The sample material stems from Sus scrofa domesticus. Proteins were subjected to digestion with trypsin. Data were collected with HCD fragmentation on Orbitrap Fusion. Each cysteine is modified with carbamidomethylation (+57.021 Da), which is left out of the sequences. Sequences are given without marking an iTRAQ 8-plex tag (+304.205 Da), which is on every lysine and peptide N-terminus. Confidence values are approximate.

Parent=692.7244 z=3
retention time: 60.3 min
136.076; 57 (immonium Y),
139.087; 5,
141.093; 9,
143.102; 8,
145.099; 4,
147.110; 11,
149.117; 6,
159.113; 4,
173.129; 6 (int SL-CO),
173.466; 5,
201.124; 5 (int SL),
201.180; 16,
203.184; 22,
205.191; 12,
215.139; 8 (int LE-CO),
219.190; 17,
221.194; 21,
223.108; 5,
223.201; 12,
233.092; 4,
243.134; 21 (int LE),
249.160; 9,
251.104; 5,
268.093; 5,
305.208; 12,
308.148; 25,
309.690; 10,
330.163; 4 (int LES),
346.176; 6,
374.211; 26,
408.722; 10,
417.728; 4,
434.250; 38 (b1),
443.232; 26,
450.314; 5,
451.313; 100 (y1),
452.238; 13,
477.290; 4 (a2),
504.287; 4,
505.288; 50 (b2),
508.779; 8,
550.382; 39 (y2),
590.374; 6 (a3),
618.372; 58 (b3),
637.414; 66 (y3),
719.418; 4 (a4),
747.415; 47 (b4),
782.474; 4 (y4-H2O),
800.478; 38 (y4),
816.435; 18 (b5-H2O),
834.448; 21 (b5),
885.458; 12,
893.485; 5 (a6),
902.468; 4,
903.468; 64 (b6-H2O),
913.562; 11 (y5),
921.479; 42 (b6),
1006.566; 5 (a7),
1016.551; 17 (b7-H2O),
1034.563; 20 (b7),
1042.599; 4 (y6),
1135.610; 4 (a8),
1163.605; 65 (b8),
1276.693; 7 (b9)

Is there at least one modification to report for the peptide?
Negative.

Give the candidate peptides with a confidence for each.
EALESSLELYSVK, high